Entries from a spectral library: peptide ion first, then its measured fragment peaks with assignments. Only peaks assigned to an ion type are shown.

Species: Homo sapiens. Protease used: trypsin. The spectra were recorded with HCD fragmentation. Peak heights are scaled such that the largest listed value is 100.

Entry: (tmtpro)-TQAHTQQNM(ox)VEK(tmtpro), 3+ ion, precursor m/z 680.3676
<pre>
[110.071 67] (Imm-H)
[230.114 13] (internal-TQ)
[305.217 20] (whole tag)
[371.714 53] (b4(2+))
[406.263 10] (b1)
[413.233 25] (b5-H2O(2+))
[422.237 41] (b5(2+))
[451.321 51] (y1)
[477.262 15] (b6-H2O(2+))
[486.268 33] (b6(2+))
[516.311 8] (b2-H2O)
[534.323 32] (b2)
[541.289 12] (b7-H2O(2+))
[550.297 36] (b7(2+))
[562.352 14] (y2-H2O)
[577.364 15] (a3)
[580.365 69] (y2)
[605.360 100] (b3)
[607.317 28] (b8(2+))
[659.033 11] (precursor-CH4SO(3+))
[714.426 22] (a4)
[742.415 38] (b4)
[762.472 21] (y4-CH4SO)
[826.470 16] (y4)
[843.465 15] (b5)
[876.515 23] (y5-CH4SO)
[940.504 9] (y5)
[971.528 11] (b6)
[1004.571 12] (y6-CH4SO)
</pre>
How sure: 0.99